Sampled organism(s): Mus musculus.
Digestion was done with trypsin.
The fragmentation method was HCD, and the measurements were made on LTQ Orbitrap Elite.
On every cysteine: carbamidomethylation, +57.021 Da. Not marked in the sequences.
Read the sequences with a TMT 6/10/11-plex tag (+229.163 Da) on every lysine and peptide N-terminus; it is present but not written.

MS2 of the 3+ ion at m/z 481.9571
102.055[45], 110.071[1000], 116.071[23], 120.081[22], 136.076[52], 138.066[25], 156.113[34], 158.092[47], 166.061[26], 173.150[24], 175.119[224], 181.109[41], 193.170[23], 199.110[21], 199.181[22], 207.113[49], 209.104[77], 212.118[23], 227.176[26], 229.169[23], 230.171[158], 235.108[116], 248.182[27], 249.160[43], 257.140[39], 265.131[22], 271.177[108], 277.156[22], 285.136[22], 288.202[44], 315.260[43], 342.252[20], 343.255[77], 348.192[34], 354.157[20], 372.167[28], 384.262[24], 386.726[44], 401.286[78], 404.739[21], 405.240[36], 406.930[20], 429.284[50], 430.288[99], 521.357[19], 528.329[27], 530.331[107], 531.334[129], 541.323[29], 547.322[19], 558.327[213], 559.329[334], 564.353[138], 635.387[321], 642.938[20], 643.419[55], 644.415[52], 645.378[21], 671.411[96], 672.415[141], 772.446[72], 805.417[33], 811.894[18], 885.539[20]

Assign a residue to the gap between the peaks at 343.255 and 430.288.
The match is serine (S): gap 87.033, residue mass 87.032.

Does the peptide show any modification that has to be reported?
Modifications to report: none.

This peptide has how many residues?
Its length is 10 residues.

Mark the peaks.
175.119 -> y1 | 288.202 -> y2 | 401.286 -> y3 | 564.353 -> y4 | 635.387 -> y5 | 772.446 -> y6 | 386.726 -> y6++ | 885.539 -> y7 | 343.255 -> b1 | 430.288 -> b2 | 559.329 -> b3 | 672.415 -> b4 | 405.240 -> b5++ | 158.092 -> y1-NH3 | 271.177 -> y2-NH3 | 384.262 -> y3-NH3 | 547.322 -> y4-NH3 | 541.323 -> b3-H2O | 315.260 -> a1 | 531.334 -> a3 | 644.415 -> a4 | 181.109 -> int. HA-CO | 199.181 -> int. IL-CO | 207.113 -> int. AY-CO | 209.104 -> int. HA | 227.176 -> int. IL | 235.108 -> int. AY | 249.160 -> int. YI-CO | 277.156 -> int. YI | 348.192 -> int. AYI | 372.167 -> int. HAY | 102.055 -> imm. E | 110.071 -> imm. H | 136.076 -> imm. Y | 230.171 -> cleaved tag

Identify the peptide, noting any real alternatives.
LSELHAYILR (0.99)

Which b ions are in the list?
b1, b2, b3, b4 and b5.

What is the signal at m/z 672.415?
Identity of m/z 672.415: b4 - the first 4 residues (LSEL), charge 1+.